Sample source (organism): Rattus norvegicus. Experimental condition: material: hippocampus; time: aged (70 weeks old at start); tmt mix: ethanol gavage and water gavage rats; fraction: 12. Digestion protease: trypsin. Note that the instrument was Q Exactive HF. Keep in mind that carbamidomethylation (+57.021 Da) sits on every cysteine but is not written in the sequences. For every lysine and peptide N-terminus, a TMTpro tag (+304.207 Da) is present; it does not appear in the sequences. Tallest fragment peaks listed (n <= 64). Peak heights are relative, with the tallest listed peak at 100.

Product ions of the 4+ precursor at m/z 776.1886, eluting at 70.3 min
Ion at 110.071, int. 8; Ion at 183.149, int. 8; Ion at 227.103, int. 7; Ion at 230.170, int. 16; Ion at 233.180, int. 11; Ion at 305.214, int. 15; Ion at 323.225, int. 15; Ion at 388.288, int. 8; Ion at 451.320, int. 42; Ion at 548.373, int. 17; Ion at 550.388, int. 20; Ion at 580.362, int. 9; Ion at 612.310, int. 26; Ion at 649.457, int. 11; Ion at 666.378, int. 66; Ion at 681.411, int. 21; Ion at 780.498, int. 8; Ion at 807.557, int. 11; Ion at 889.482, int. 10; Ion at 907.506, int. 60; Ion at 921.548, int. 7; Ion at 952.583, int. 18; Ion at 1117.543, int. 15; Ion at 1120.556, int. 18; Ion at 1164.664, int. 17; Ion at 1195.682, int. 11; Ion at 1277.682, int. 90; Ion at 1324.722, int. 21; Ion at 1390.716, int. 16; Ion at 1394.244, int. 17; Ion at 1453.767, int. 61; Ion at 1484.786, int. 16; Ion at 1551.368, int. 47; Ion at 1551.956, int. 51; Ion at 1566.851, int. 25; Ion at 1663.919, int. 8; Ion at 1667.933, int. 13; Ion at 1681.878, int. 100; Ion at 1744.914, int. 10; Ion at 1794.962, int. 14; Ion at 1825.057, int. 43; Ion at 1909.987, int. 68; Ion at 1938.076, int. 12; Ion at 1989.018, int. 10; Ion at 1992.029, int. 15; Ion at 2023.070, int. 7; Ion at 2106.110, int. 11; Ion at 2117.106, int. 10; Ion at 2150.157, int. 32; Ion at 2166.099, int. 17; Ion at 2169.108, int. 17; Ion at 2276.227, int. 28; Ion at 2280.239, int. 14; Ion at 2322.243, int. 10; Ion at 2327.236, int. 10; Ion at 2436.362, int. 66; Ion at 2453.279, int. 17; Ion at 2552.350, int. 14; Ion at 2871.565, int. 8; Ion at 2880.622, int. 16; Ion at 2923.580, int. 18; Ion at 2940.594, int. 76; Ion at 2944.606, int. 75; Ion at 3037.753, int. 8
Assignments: 451.320 = y1 +K, 550.388 = y2 +V, 649.457 = y3 +V, 780.498 = y4 +M, 952.583 = y6 +AT, 1164.664 = y8 +PD, 1825.057 = y11 +PMK, 2436.362 = y17, 666.378 = b3 +VFD, 921.548 = b5 +VR, 1277.682 = b9, 1938.076 = b12 +PMK, 2150.157 = b14 +PD, 2322.243 = b16 +AT, 2453.279 = b17 +M, 2552.350 = b18 +V, 1551.368 = prec^2, 305.214 = cleaved tag
First choice: VFDVRPGSDPMKPDATMVVK 90%
Molecular formula: C120[13C]21H232N28[15N]6O38S2
Precursor mass error: +0.6 ppm
Bond coverage: 9 of 19
Species: Rattus norvegicus